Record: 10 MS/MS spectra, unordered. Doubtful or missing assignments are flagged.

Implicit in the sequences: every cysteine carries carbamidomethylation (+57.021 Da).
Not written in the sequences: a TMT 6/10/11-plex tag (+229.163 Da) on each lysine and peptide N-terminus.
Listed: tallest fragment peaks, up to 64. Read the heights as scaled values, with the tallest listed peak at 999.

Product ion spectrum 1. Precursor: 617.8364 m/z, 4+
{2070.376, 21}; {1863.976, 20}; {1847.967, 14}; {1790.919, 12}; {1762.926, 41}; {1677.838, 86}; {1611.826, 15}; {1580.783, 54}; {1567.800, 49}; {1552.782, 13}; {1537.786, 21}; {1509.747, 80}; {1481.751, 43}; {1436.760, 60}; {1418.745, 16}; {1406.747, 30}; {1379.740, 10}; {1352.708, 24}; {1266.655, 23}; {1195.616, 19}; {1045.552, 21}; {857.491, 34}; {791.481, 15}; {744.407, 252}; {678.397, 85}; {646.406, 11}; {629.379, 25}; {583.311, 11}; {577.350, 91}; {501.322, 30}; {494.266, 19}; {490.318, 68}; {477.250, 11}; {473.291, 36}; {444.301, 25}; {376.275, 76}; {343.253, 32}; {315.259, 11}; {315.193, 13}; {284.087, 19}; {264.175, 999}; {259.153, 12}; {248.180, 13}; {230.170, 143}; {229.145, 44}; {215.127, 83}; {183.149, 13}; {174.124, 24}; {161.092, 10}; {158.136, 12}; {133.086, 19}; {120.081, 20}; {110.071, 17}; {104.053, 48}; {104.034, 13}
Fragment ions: y1 +K (376.28), y2 +N (490.32), y3 +S (577.35), y4 +T (678.40), y5 +L (791.48), y13 (1611.83), b1 +L (343.25), b2 +T (444.30), b3 +G (501.32), b4 +Q (629.38), b5 +D (744.41), b6 +I (857.49), b8 +MG (1045.55), b12 (1509.75), b13 +A (1580.78), b14 +P (1677.84), b15 +L (1790.92), y2-NH3 (473.29), y11-NH3 (1406.75), a1 (315.26), a12 (1481.75), a15 (1762.93), Imm-M (104.05), cleaved tag (230.17)
Suggested sequence: LTGQDIMGIALEAPLTSNK with a potassium ion in place of a proton (+37.956 Da) (unlocalised) 0.90

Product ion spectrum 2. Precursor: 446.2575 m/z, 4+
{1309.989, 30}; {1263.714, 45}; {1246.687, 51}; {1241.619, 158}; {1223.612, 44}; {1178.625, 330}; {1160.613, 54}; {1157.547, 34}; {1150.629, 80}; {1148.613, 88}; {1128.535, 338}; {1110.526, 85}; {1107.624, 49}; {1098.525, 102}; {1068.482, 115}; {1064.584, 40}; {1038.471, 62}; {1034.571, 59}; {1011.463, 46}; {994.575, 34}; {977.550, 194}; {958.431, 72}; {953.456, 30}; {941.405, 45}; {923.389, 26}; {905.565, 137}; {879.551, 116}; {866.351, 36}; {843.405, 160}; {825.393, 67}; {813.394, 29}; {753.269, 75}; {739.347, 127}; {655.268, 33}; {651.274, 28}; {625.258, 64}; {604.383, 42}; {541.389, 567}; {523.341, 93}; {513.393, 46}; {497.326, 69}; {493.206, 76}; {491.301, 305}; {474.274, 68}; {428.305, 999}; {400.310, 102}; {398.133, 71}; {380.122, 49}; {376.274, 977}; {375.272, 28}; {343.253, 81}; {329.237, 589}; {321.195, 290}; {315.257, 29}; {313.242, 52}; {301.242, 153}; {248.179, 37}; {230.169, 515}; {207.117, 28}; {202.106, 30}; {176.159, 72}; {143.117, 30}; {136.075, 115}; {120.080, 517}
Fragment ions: y1 +K (376.27), y2 +D (491.30), y3 +I (604.38), y6 +D[Cation:Ca]SN (958.43), y8 +GL (1128.54), y9 +L (1241.62), b1 +V (329.24), b2 +V (428.31), b3 +L (541.39), b7 (977.55), b8 +S (1064.58), b9 +N (1178.63), y2-NH3 (474.27), y6-NH3 (941.41), y8-H2O (1110.53), y9-H2O (1223.61), b9-H2O (1160.61), a1 (301.24), a2 (400.31), a3 (513.39), a9 (1150.63), cleaved tag (230.17)
Suggested sequence: VVLLGLDSNIDK with a calcium ion in place of two protons (+37.947 Da); the site is not settled 0.90

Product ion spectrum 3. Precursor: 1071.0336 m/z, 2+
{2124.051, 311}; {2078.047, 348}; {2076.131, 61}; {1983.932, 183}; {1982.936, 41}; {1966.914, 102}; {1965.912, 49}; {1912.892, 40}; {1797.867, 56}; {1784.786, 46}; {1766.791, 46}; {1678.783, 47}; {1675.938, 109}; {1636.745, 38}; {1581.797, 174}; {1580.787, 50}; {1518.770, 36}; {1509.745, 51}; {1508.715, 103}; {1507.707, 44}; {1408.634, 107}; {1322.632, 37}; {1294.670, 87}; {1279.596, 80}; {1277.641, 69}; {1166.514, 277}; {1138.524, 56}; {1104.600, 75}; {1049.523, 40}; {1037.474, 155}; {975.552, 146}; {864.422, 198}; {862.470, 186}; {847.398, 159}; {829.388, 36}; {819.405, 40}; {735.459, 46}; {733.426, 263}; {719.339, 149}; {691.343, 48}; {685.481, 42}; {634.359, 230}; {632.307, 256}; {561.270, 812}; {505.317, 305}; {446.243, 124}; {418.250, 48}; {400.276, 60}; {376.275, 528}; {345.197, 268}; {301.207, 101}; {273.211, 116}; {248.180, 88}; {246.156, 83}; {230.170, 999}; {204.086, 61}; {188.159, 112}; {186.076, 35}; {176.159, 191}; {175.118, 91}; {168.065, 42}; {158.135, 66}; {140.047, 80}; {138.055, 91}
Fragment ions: y1 +K (376.28), y2 +E (505.32), y3 +E (634.36), y4 +V (733.43), y5 +E (862.47), y6 +I (975.55), y7 +E (1104.60), y8 +W[Trp->Kynurenin] (1294.67), y11 +ASQ (1580.79), b1 +D (345.20), b2 +T (446.24), b3 +D (561.27), b4 +A (632.31), b5 +S (719.34), b6 +Q (847.40), b7 +W[Trp->Kynurenin] (1037.47), b8 +E (1166.51), b9 +I (1279.60), b10 +E (1408.63), b11 +V (1507.71), b12 +E (1636.75), y8-NH3 (1277.64), y12-NH3 (1678.78), b6-H2O (829.39), a2 (418.25), a5 (691.34), a6 (819.41), a8 (1138.52), cleaved tag (230.17)
Suggested sequence: DTDASQW[Trp->Kynurenin]EIEVEEK 0.90
Molecular formula: C86[13C]8H147N19[15N]2O35

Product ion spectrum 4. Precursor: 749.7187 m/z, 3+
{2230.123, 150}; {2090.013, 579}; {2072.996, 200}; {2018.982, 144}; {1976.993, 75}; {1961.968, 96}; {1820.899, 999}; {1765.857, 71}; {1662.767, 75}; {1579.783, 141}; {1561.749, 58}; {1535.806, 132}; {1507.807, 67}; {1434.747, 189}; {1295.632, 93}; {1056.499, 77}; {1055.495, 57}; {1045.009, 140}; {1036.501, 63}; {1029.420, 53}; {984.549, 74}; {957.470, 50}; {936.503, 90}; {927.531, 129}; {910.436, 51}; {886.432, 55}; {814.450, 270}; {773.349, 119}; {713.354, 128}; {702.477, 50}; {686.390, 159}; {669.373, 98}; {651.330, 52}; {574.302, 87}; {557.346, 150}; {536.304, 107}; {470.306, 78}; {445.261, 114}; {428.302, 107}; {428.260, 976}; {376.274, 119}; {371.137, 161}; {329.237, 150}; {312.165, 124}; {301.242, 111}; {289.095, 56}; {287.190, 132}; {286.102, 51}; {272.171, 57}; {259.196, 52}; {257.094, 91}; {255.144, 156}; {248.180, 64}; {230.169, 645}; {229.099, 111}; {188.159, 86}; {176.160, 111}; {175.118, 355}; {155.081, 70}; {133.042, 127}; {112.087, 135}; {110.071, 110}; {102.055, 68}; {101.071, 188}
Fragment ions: y1 +R (175.12), y3 +NR (445.26), y4 +E (574.30), b1 +V (329.24), b2 +V (428.30), b3 +E (557.35), b4 +E (686.39), b5 +Q (814.45), b6 +L (927.53), b7 +G (984.55), y6-NH3 (773.35), y7-NH3 (886.43), y8-NH3 (957.47), a1 (301.24), Imm-Q (101.07), Imm-E (102.06), Imm-R-NH3 (112.09), Imm-C(cam) (133.04), cleaved tag (230.17)
Suggested sequence: VVEEQLGCQALSEENRR picked at isotope +1 0.99
Molecular formula: C89[13C]4H157N28[15N]O33S

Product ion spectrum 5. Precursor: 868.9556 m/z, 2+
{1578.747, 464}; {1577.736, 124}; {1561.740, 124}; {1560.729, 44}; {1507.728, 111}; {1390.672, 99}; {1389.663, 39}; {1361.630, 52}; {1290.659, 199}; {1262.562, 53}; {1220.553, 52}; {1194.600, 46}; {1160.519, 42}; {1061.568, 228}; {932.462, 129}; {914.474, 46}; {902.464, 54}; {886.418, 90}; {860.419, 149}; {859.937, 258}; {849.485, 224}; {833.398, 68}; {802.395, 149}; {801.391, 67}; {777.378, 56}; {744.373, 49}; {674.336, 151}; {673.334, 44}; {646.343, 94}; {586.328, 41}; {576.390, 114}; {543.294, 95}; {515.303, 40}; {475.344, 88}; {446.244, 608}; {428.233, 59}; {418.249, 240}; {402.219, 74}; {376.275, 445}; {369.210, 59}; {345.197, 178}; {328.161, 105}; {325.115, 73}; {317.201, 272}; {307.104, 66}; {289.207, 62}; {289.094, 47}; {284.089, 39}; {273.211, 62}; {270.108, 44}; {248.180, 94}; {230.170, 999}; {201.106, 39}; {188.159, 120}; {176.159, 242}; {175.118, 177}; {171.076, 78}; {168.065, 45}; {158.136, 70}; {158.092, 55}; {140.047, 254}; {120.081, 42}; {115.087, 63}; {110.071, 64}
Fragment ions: y1 +K (376.28), y2 +V (475.34), y3 +T (576.39), y6 +GSE (849.49), y8 +PD (1061.57), b1 +S (317.20), b2 +E (446.24), b3 +P (543.29), b4 +M (674.34), b6 +PD (886.42), b2-H2O (428.23), a1 (289.21), a2 (418.25), a3 (515.30), a4 (646.34), PDG internal (270.11), cleaved tag (230.17)
Suggested sequence: SEPMPDGSETVK picked at isotope +2 0.99
Molecular formula: C68[13C]8H125N15[15N]2O26S

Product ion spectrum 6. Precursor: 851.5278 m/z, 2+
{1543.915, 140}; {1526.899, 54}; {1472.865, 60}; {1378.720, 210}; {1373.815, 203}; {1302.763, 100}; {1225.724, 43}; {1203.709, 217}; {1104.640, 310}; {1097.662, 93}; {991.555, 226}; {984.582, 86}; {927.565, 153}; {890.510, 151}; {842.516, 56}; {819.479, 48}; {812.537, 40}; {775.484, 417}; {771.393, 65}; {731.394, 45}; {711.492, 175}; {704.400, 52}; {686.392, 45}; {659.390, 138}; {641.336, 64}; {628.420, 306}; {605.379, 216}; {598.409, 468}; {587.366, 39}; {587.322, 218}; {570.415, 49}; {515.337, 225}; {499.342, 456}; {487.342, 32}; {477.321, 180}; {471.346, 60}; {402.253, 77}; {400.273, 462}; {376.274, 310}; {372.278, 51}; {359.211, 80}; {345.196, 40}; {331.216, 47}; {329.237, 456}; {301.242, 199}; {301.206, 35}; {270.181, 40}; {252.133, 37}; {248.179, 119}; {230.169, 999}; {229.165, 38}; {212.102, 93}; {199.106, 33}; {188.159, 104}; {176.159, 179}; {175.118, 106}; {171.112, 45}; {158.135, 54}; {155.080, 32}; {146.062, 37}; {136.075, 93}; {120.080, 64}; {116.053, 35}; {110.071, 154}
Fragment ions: y1 +K (376.27), y2 +T (477.32), y3 +Q (605.38), y5 +GI (775.48), y6 +D (890.51), y7 +T (991.56), y8 +L (1104.64), y9 +V (1203.71), y11 +AV (1373.82), b1 +V (329.24), b2 +A (400.27), b3 +V (499.34), b4 +V (598.41), b5 +L (711.49), b6 +T (812.54), b7 +D (927.57), b8 +G (984.58), b9 +I (1097.66), b10 +Q (1225.72), y3-H2O (587.37), a1 (301.24), a2 (372.28), a3 (471.35), a4 (570.42), p-H2O++ (842.52), AV internal (171.11), AVV internal (270.18), cleaved tag (230.17)
Suggested sequence: VAVVLTDGIQTK 0.75; none of these 0.25

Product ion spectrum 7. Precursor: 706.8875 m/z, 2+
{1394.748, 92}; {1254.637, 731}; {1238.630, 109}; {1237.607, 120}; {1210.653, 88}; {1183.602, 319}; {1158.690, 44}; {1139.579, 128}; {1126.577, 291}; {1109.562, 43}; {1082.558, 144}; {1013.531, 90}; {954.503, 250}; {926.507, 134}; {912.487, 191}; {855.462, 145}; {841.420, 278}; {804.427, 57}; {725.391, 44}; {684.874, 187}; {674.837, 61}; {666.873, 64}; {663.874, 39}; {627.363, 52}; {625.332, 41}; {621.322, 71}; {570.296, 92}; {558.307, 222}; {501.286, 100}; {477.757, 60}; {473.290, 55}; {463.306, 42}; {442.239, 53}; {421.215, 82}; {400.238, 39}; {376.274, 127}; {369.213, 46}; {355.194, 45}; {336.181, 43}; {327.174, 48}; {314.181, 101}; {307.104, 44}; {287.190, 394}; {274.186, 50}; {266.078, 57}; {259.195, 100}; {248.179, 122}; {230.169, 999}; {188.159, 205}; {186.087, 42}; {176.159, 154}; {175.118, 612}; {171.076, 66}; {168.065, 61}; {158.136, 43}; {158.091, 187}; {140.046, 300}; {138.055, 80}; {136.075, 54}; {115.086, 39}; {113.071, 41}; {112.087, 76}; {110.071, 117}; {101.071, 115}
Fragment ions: y1 +R (175.12), y2 +V (274.19), y8 (855.46), y9 +G (912.49), y10 +T (1013.53), y11 +P[Oxidation] (1126.58), b1 +G (287.19), b2 +P[Oxidation] (400.24), b3 +T (501.29), b4 +G (558.31), b7 +P[Oxidation]P[Oxidation]G (841.42), b8 +L (954.50), b9 +Q (1082.56), b10 +G (1139.58), y1-NH3 (158.09), y3-NH3 (314.18), y4-NH3 (442.24), y7-NH3 (725.39), y11-NH3 (1109.56), a1 (259.20), a3 (473.29), a8 (926.51), Imm-Q (101.07), Imm-R-NH3 (112.09), cleaved tag (230.17)
Suggested sequence: GP[Oxidation]TGP[Oxidation]P[Oxidation]GLQGVR 0.75; none of these 0.25

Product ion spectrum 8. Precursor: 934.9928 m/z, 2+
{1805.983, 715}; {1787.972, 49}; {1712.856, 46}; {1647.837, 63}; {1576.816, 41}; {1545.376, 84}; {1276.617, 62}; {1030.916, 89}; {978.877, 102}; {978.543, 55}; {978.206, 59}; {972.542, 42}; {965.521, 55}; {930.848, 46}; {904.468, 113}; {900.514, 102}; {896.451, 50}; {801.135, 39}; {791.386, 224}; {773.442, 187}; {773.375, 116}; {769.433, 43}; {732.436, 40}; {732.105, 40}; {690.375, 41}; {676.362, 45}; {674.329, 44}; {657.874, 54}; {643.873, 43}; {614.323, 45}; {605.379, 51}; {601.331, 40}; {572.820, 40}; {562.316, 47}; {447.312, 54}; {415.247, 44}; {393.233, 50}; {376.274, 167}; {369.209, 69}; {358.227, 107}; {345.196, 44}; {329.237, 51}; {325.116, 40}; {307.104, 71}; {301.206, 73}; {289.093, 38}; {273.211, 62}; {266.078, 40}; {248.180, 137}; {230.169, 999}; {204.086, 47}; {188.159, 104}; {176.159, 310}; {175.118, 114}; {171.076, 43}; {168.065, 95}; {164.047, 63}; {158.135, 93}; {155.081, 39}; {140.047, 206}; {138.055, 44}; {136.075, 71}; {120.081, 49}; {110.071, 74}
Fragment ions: y1 +K (376.27), y2 +A (447.31), b1 +Q (358.23), b2 +G (415.25), b3 +F (562.32), b4 +N (676.36), b5 +D (791.39), b6 +L (904.47), y4-CH4SO (690.38), y6-CH4SO (900.51), b5-H2O (773.38), Imm-F (120.08), cleaved tag (230.17)
Suggested sequence: QGFNDLPICM[Oxidation]AK picked at isotope +1 0.85; QGFNDLP[Oxidation]ICMAK picked at isotope +1 0.15
Molecular formula: C76[13C]8H136N18[15N]2O23S2

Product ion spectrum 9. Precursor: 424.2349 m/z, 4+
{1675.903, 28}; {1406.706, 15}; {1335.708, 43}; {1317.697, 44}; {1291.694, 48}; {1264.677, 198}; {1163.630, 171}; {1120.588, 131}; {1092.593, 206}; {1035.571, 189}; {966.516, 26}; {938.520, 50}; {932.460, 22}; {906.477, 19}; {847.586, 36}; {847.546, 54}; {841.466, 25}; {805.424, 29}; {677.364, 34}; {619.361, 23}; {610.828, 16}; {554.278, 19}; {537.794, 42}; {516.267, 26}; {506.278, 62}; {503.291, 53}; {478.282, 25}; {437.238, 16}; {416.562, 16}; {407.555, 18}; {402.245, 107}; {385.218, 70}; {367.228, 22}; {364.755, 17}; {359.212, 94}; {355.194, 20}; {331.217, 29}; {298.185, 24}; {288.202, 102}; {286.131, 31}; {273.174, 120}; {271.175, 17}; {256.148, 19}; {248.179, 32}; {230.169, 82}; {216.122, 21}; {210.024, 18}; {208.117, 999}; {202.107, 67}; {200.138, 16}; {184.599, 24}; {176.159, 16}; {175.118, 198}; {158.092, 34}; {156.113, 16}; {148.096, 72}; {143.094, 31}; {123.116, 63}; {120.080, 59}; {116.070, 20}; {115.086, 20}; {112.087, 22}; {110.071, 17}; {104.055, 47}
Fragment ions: no assignments
Suggested sequence: no confident match

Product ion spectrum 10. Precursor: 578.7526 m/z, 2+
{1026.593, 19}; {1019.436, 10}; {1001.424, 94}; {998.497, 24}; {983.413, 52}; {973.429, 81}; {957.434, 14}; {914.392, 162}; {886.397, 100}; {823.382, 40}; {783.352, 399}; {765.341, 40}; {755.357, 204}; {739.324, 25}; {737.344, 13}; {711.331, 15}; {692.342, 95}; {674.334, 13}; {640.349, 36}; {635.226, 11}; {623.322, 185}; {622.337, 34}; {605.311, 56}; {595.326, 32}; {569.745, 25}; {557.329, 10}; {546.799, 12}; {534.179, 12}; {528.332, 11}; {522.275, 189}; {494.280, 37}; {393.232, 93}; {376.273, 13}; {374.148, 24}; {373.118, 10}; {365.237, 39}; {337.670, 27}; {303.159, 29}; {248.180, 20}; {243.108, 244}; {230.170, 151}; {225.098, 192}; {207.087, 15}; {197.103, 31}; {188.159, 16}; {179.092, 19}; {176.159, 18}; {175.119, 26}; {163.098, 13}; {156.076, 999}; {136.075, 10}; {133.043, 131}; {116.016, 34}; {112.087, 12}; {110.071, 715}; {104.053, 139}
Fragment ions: y1 +H (156.08), y2 +S (243.11), y3 +M (374.15), y4 +C (534.18), y5 +T (635.23), b1 +Y (393.23), b2 +E (522.28), b3 +T (623.32), b4 +C (783.35), b5 +M (914.39), b6 +S (1001.42), y2-H2O (225.10), b3-H2O (605.31), b4-H2O (765.34), b6-H2O (983.41), a1 (365.24), a2 (494.28), a3 (595.33), a4 (755.36), a5 (886.40), a6 (973.43), p-H2O++ (569.75), Imm-M (104.05), Imm-H (110.07), Imm-C(cam) (133.04), Imm-Y (136.08), cleaved tag (230.17)
Suggested sequence: YETCMSH 0.99
Molecular formula: C45[13C]4H74N11[15N]O16S2

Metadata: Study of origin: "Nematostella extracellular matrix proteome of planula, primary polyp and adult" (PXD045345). Sample origin: Nematostella vectensis. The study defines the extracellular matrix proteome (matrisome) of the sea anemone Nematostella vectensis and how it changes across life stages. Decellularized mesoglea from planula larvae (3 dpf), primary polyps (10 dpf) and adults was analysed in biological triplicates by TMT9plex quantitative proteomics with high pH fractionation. Digestion protease: trypsin. Recorded on Q Exactive.